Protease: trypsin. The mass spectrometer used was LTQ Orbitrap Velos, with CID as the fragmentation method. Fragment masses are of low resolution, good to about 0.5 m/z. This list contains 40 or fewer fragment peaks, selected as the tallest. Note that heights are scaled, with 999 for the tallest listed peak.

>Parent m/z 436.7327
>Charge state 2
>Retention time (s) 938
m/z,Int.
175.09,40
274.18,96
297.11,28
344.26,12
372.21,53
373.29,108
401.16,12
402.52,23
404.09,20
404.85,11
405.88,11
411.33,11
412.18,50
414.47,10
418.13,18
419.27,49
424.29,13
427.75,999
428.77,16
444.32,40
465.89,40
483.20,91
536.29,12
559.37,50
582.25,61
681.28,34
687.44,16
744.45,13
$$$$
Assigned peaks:
* 175.09 = y1 +R
* 274.18 = y2 +V
* 373.29 = y3 +V
* 444.32 = y4 +A
* 559.37 = y5 +D
* 297.11 = b3-NH3
* 412.18 = b4-NH3
* 483.20 = b5-NH3
* 582.25 = b6-NH3
* 681.28 = b7-NH3
* 427.75 = parent-H2O++
Rank 1: QGQDAVVR 99%
Modifications: none
Molecular formula: C35H61N13O13
Theoretical neutral mass: 871.4512 Da
Stretches of unproven order: Q1-Q3